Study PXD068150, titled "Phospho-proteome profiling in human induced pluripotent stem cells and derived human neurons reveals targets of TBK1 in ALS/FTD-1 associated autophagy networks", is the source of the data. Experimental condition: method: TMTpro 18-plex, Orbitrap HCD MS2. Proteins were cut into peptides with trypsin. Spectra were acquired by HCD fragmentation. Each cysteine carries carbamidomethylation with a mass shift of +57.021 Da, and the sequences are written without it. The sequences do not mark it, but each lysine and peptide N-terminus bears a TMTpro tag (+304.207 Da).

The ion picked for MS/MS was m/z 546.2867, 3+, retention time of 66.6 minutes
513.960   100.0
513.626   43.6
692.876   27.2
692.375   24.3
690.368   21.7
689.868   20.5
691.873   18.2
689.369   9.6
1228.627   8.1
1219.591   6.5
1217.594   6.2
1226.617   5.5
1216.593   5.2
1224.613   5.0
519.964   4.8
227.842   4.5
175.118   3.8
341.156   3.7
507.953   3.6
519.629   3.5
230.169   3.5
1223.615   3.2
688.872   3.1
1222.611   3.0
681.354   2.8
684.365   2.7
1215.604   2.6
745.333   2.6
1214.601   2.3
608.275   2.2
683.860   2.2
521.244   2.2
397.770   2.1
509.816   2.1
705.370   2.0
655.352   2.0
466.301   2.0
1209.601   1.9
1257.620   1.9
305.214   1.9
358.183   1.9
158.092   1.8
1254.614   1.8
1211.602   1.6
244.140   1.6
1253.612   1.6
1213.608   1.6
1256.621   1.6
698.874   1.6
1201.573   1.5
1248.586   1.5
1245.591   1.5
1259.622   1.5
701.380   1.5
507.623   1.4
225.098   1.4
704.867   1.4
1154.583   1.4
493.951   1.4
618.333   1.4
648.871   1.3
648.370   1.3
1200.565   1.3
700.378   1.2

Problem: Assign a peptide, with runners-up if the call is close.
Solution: GKHSYNS(ph)R, probability 99%

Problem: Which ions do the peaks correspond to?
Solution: 175.12 y1; 397.77 b2^2+; 466.30 b3^2+; 509.82 b4^2+; 648.37 b6^2+; 158.09 y1-NH3; 244.14 y2-H3PO4; 358.18 y3-H3PO4; 521.24 y4-H3PO4; 608.28 y5-H3PO4; 745.33 y6-H3PO4; 513.63 precursor-H3PO4^3+; 305.21 whole tag; 648.87 b6^2+ isotope

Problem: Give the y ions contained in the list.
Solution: y1.

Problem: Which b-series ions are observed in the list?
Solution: b2, b3, b4 and b6.